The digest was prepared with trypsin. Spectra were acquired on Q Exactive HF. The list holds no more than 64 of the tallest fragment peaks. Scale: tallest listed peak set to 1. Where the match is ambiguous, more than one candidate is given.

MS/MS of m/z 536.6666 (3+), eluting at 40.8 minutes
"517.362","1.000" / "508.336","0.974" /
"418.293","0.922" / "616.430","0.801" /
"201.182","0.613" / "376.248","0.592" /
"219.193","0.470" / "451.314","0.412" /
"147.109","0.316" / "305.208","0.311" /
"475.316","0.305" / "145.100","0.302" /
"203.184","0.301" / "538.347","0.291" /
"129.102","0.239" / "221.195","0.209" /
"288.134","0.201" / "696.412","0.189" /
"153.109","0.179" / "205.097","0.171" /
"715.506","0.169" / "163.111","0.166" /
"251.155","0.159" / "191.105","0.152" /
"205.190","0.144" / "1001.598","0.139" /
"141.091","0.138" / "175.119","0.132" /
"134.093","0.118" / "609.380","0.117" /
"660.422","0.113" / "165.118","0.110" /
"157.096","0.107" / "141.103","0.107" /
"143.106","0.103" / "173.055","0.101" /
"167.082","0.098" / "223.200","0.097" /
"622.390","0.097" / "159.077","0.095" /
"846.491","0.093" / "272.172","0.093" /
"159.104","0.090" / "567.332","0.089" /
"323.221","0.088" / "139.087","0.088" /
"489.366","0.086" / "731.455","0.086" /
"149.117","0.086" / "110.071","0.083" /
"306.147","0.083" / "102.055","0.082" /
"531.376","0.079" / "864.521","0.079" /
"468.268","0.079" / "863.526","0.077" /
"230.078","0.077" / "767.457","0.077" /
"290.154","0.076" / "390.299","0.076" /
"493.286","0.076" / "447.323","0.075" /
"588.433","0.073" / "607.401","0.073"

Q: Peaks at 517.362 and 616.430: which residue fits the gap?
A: Difference 99.068, in line with valine (V) (residue mass 99.068).

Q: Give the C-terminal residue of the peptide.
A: K, that is, lysine.

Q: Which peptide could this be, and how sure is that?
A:
- (+304.21)-LVVVGDGGVGK(+304.21) - confident, 99%

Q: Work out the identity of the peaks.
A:
305.21	intact tag
390.30	a1
418.29	b1
451.31	y1
489.37	a2
508.34	y2
517.36	b2
588.43	a3
607.40	y3
616.43	b3
715.51	b4
1001.60	b8

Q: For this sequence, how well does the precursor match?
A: We calculate m/z 536.6695, so the error is -5.5 ppm.

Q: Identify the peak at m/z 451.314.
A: Assignment for m/z 451.314: y1, i.e. the last residue (K), charge 1+.

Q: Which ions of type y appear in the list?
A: y1, y2 and y3.

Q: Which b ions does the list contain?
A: b1, b2, b3, b4 and b8.